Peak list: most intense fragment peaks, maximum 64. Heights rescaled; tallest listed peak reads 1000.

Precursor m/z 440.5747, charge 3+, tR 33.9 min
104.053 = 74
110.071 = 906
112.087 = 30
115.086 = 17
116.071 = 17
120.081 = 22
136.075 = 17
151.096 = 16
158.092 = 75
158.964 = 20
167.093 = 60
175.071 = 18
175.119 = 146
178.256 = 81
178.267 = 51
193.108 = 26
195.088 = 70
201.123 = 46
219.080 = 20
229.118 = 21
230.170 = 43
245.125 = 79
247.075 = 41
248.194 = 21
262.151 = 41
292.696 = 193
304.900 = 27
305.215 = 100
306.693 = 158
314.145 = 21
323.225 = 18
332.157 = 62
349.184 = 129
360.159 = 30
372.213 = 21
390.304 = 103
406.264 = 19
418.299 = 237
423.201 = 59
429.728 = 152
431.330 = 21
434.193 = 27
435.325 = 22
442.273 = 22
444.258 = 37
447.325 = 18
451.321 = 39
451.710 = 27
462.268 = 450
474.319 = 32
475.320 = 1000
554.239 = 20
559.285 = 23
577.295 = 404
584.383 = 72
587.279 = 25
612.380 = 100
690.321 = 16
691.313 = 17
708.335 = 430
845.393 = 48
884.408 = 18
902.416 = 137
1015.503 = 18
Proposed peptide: (+304.21)-LGHMDLSSR
How sure: 99%
Molecular formula: C49[13C]7H95N15[15N]2O17S
Monoisotopic mass: 1318.6988 Da
Explained intensity: 87%
Bonds covered: 8 of 8
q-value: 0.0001
Taxon: Mus musculus
Measured neutral mass: 1318.702 Da
Order taken from the database: none
Peaks accounted for: 175.119 [y1], 262.151 [y2], 349.184 [y3], 462.268 [y4], 577.295 [y5], 708.335 [y6], 845.393 [y7], 423.201 [y7²⁺], 902.416 [y8], 451.710 [y8²⁺], 418.299 [b1], 475.320 [b2], 612.380 [b3], 306.693 [b3²⁺], 372.213 [b4²⁺], 429.728 [b5²⁺], 158.092 [y1-NH3], 245.125 [y2-NH3], 332.157 [y3-NH3], 444.258 [y4-H2O], 559.285 [y5-H2O], 690.321 [y6-H2O], 691.313 [y6-NH3], 884.408 [y8-H2O], 390.304 [a1], 447.325 [a2], 584.383 [a3], 167.093 [int GH-CO], 175.071 [int SS], 195.088 [int GH], 201.123 [int LS], 219.080 [int MD-CO], 229.118 [int DL], 247.075 [int MD], 360.159 [int MDL], 104.053 [M immonium], 110.071 [H immonium], 112.087 [R-NH3 immonium], 305.215 [whole tag]

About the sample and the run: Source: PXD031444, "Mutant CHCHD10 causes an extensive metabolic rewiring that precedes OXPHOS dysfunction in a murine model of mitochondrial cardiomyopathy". The sample material stems from Mus musculus. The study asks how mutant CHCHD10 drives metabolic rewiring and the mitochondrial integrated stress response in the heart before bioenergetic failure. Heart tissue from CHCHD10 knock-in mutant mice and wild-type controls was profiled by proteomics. Conditions of this sample: material: heart. Digested with trypsin. Instrument: Orbitrap Fusion Lumos (fragmentation by HCD).